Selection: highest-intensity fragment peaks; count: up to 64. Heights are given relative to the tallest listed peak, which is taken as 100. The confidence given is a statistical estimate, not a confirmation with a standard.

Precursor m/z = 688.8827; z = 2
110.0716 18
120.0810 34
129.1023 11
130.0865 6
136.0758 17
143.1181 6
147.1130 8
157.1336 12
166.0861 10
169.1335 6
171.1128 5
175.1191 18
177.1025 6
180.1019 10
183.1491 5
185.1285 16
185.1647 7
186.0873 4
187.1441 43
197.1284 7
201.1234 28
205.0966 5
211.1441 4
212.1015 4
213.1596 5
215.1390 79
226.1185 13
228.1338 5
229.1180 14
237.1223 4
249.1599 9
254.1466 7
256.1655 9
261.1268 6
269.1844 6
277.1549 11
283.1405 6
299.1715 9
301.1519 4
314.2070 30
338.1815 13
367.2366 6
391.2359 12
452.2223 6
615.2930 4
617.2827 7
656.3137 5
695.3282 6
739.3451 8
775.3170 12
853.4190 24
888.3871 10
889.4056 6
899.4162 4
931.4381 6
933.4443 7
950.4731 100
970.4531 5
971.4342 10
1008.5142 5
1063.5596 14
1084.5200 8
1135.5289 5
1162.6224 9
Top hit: TLVLPPW(kyn)VEYR
Estimated probability: 85%
Close rivals: something unlisted, 15%
Mods: oxidation to kynurenine on W7
Explained intensity: 54%
Bond coverage: 6 of 10
Labelled peaks: 136.0758 -> Y immonium, 175.1191 -> y1, 183.1491 -> int. LP-CO, 185.1647 -> int. LV-CO, 187.1441 -> a2, 197.1284 -> b2-H2O, 201.1234 -> int. VE-CO, 211.1441 -> int. LP, 213.1596 -> int. LV, 215.1390 -> b2, 229.1180 -> int. VE, 314.2070 -> b3, 338.1815 -> y2, 739.3451 -> y5-NH3, 853.4190 -> y6, 933.4443 -> y7-NH3, 950.4731 -> y7, 1063.5596 -> y8, 1162.6224 -> y9

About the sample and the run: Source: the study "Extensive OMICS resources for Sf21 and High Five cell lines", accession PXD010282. Organisms in this study: Spodoptera frugiperda and Trichoplusia ni. Cleavage enzyme: trypsin. Note that fragments of known charge are reported as if singly charged.